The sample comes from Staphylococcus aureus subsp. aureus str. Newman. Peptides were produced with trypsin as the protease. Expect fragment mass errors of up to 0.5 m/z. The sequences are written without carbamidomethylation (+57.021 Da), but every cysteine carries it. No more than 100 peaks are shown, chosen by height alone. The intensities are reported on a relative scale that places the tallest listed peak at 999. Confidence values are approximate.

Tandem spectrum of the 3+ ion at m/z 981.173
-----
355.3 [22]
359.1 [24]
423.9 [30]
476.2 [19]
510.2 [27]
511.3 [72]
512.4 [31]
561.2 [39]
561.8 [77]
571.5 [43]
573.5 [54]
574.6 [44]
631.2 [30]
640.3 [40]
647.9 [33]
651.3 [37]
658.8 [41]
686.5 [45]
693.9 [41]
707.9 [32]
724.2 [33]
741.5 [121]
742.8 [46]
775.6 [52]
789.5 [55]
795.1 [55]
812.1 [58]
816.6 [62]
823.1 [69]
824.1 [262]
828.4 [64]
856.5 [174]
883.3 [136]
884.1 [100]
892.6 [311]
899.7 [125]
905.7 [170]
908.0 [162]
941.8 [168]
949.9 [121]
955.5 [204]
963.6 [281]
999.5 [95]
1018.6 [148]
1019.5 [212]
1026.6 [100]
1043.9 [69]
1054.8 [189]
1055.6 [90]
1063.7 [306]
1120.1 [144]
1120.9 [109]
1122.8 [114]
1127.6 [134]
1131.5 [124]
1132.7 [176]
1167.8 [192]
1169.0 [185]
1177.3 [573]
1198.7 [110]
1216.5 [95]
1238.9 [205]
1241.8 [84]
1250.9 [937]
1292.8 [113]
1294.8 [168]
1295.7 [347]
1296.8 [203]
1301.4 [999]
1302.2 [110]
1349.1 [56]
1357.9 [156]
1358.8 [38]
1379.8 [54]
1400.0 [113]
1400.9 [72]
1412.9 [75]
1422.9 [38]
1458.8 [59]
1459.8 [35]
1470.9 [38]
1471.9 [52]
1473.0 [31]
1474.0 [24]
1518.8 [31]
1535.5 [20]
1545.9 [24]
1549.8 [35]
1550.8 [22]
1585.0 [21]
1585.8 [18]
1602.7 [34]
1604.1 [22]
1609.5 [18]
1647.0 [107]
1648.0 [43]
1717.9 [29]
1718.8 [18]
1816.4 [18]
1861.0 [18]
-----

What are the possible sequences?
1. AGVITFNLQDVHPHDVATAVDTEGVAVR[+10.0083] - confident

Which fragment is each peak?
355.3,y3
511.3,y5
512.4,y5 iso1
640.3,y6
741.5,y7
775.6,y15++
816.6,b8
823.1,b15++
824.1,y16++
856.5,y8
892.6,y17++
905.7,y25+++
908.0,b17++
941.8,y18++
949.9,b18-H2O++ or b18-NH3++
955.5,y9
999.5,y19++
1026.6,y10
1043.9,b20++
1054.8,y20-H2O++
1063.7,y20++
1120.1,y21++
1127.6,y11
1177.3,y22++
1198.7,y12
1216.5,b23++
1241.8,y23-H2O++
1250.9,y23++
1295.7,b12
1296.8,b12 iso1
1301.4,y24++
1357.9,y25++
1412.9,y14
1549.8,y15
1550.8,y15 iso1
1647.0,y16
1648.0,y16 iso1